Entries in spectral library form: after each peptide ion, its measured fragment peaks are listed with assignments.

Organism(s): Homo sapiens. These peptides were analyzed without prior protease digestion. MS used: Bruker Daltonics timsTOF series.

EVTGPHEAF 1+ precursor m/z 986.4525
267.104	24 <internal HE>
306.108	18
364.159	19 <internal PHE>
396.172	22
422.198	22
435.191	30 <internal PHEA>
453.203	17
458.228	18
481.190	30
483.195	52
488.170	18
492.214	110
503.217	58 <y4+>
508.201	21
520.247	28
522.225	90
539.220	18
540.251	39
557.246	32
564.238	20
565.268	34
568.268	38
575.291	109
582.272	31 <y5-H2O+>
585.268	23
593.291	146
597.246	22
600.276	218 <y5+>
603.280	130 <b6-H2O+>
621.296	380 <b6+>
627.182	16
638.244	22
639.298	39 <y6-H2O+>
649.289	27
653.314	18
657.296	392 <y6+>
704.329	69
708.322	42
722.339	271 <a7+>
726.332	47
732.324	161 <b7-H2O+>
740.327	66 <y7-H2O+>
747.324	28
750.335	777 <b7+>
758.345	370 <y7+>
782.129	18
793.377	61 <a8+>
803.360	169 <b8-H2O+>
818.388	21
821.372	578 <b8+>
839.354	33
857.415	73 <y8+>
879.076	17
879.305	19
882.391	23
923.483	16
924.406	25
940.444	28
942.440	21
950.425	65
952.411	28
968.441	1000 <parent-H2O+>
970.102	17
989.234	21
Confidence in the match: 99%